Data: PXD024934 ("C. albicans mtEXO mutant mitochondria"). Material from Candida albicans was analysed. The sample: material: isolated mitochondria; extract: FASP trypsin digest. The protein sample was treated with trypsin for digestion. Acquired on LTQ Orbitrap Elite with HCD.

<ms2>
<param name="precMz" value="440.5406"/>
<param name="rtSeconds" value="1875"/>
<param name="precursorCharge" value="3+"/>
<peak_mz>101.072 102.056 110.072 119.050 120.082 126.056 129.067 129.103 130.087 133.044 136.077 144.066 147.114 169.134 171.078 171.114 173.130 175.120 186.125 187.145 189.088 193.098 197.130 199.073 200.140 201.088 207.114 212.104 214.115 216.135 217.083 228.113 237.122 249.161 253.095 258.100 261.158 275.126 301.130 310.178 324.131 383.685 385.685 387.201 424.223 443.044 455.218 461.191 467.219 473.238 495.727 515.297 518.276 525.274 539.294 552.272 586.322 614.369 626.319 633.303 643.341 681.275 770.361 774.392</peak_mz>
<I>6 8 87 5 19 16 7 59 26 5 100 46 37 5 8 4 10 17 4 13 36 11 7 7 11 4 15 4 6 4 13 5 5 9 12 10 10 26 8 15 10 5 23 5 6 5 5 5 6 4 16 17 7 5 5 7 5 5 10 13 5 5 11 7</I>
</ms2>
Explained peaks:
* 147.114 = y1
* 310.178 = y2
* 518.276 = y4
* 633.303 = y5
* 770.361 = y6
* 385.685 = y6^2
* 467.219 = y7^2
* 495.727 = y8^2
* 552.272 = y9^2
* 217.083 = b2
* 129.103 = y1-H2O
* 130.087 = y1-NH3
* 199.073 = b2-H2O
* 189.088 = a2
* 171.114 = int(LG)
* 253.095 = int(HD)
* 301.130 = int(YH)
* 324.131 = int(HDA)
* 461.191 = int(HDAH)
* 110.072 = H immonium
* 136.077 = Y immonium
First choice: DTLGYHDAHYK [99%]
Elemental formula: C59H82N16O19 | Monoisotopic mass: 1318.5942 Da | Share of listed intensity explained: 56% | Bond coverage: 8 of 10 | Protein match: Glycerol-1-phosphatase (RHR2, Q5A7M9) | Location: 165-175 | Observed mass: 1318.600 Da